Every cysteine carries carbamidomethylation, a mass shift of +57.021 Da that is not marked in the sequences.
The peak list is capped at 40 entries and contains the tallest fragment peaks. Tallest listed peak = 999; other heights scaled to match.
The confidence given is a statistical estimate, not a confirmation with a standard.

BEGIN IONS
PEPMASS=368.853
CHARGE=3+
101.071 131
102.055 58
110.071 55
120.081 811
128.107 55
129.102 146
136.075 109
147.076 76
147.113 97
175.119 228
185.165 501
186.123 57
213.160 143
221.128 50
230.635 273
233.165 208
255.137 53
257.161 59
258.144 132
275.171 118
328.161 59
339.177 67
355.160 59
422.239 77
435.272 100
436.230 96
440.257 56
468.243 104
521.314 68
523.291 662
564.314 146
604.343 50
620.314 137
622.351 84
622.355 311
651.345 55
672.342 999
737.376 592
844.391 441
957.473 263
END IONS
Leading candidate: FLGDPDERR
Match confidence: fairly confident, 95%
Lower-ranked matches: none
Chemical formula: C47H73N15O16
Backbone bonds with an ion: 5 of 8
Neutral mass: 1103.537 Da
Order not fixed by the main ion series: G3-D4, P5-D6, E7-R8
Assignments:
y5: 672.342
imm(F): 120.081
y7: 844.391
y3++: 230.635
y8: 957.473
y1: 175.119
a2: 233.165
y5-NH3++: 328.161
imm(E): 102.055

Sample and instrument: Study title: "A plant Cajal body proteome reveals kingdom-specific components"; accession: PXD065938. Organism: Nicotiana benthamiana. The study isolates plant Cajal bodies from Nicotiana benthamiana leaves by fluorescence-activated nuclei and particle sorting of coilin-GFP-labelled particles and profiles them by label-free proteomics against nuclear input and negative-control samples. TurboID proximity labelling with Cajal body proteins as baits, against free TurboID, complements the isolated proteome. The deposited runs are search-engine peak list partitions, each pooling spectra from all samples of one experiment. Conditions of this sample: material: leaf nuclear fractions and isolated Cajal bodies; extract: fluorescence-activated sorted nuclei and particles, crosslink reversed; method: label-free, Orbitrap Exploris 480, top20 HCD; pooled peak list. Digest: trypsin. The software merged each recognised isotope cluster into one peak at charge 1.